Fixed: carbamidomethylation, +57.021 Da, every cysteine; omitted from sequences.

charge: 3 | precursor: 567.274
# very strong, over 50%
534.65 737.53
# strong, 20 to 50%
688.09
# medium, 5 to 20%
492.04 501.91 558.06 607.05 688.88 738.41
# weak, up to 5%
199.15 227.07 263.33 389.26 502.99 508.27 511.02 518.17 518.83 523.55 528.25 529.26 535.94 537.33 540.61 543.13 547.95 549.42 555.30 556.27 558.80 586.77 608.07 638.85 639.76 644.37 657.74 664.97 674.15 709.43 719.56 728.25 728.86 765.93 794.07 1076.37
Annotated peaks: y12^2 737.53 | precursor-H3PO4^3 534.65 | y11^2 688.09 | y12^3 492.04 | b2 227.07 | y10^2 644.37 | a2 199.15 | y9^2 586.77 | b5 528.25 | y13^2 794.07
ID: LIVSDNQSFES[+79.9663]PKR 0.75 or LIVSDNQS[+79.9663]FESPKR 0.10
Protein match: ATP-dependent 6-phosphofructokinase (PFK, A0A178UVZ6) | Residues: 47-60 | Precursor neutral mass: 1698.800 Da

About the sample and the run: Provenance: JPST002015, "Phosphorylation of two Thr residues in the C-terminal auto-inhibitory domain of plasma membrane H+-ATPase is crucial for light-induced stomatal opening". Sample: Arabidopsis thaliana. Recorded for this sample: material: guard cell protoplasts; extract: phosphopeptides (HAMMOC enrichment). Protein cleavage by trypsin. Acquisition instrument: LTQ Orbitrap. Low-resolution MS/MS; allow 0.5 m/z on fragment masses.